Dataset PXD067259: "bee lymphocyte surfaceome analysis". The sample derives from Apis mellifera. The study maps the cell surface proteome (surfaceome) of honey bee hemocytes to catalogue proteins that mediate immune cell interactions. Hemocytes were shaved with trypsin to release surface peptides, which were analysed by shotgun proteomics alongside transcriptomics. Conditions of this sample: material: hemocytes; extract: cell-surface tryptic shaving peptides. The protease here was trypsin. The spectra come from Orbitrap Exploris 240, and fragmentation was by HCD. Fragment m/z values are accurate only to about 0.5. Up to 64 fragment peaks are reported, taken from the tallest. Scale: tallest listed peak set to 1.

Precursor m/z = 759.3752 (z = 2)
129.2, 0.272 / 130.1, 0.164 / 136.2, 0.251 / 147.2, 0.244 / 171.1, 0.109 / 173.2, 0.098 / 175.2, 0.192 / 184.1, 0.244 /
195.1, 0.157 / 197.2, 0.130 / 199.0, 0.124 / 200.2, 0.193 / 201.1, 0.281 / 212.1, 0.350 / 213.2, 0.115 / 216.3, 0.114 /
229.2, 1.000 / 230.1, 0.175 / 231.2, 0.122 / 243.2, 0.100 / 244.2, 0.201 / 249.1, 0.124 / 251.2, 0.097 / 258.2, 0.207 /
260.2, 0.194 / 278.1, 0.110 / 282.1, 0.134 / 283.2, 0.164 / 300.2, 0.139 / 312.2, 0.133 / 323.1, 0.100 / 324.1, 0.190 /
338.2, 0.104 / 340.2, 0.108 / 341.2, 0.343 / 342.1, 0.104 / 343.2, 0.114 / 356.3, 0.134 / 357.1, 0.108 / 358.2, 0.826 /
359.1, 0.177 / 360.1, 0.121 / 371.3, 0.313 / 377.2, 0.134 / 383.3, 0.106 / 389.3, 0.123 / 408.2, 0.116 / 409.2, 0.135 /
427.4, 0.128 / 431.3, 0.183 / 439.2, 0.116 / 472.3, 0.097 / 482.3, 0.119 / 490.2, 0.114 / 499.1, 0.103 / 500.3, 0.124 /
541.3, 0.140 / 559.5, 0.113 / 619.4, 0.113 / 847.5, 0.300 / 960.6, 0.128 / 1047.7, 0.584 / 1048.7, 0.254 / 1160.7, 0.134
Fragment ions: 129.2 y1-H2O | 147.2 y1 | 201.1 a2 | 212.1 b2-NH3 | 229.2 b2 | 260.2 y2 | 340.2 b3-H2O | 341.2 b3-NH3 | 358.2 b3 | 359.1 b3 iso1 | 371.3 y3-H2O | 389.3 y3 | 490.2 y4 | 541.3 b5-NH3 | 619.4 y5 | 847.5 y7 | 960.6 y8 | 1047.7 y9 | 1048.7 y9 iso1 | 1160.7 y10
Proposed peptide: NNEISINNETEIK
How sure: near certain, 99%
Modified residues: none; Theoretical neutral mass: 1516.7369 Da; Error: -0.7 ppm; Cleavages seen: 10 of 12; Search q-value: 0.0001; Source protein: Dentin matrix acidic phosphoprotein 1 (726589, A0A7M7GWG0); Position in protein: 116-128; Order taken from the database: none